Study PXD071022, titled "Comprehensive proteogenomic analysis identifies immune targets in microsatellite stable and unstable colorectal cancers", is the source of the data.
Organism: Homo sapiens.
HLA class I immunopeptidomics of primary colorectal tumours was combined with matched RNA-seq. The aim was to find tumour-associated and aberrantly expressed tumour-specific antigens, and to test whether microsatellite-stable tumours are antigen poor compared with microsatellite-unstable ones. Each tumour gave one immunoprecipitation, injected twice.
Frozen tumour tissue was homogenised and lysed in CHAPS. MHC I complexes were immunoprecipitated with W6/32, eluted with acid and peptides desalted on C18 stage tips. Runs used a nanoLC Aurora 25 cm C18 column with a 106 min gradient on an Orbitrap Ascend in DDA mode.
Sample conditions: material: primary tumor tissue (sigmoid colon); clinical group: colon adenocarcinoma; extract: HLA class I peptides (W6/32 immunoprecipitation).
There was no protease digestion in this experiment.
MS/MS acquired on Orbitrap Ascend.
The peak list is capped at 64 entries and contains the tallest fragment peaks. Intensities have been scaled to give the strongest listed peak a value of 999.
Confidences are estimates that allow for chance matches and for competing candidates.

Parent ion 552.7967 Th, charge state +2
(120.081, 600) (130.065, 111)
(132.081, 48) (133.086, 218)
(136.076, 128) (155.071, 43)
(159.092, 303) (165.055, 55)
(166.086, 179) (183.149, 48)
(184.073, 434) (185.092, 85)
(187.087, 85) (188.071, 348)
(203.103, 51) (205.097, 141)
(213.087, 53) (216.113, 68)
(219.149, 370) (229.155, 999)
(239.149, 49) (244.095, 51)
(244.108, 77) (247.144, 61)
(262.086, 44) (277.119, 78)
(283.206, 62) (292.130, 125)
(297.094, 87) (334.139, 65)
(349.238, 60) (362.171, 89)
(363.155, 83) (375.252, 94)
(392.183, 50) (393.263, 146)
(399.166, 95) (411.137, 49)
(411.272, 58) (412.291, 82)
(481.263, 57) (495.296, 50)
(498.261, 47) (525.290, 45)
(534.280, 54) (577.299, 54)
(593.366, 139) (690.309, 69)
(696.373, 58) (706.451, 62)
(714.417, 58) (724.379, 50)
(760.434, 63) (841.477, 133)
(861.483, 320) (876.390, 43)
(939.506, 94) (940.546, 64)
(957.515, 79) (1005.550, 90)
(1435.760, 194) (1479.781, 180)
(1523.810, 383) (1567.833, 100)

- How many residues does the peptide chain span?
  A total of 9 residues.

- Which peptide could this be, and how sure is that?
  - GWTVRLPEF | 99%

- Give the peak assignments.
  y1 166.086, y3 392.183, y6 760.434, y7 861.483, b2 244.108, b8 939.506, y2-H2O 277.119, a2 216.113, immonium F 120.081, immonium W 159.092

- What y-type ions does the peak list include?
  y1, y3, y6 and y7.

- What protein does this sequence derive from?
  Microtubule-actin cross-linking factor 1, isoforms 1/2/3/4/5 (MACF1, Q9UPN3), residues 2039 to 2047.

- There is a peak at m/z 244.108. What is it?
  The identity of the m/z 244.108 peak is b2: the first 2 residues (GW), charge 1+.

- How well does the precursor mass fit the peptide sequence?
  theoretical_mz=552.7955; error=+2.2 ppm.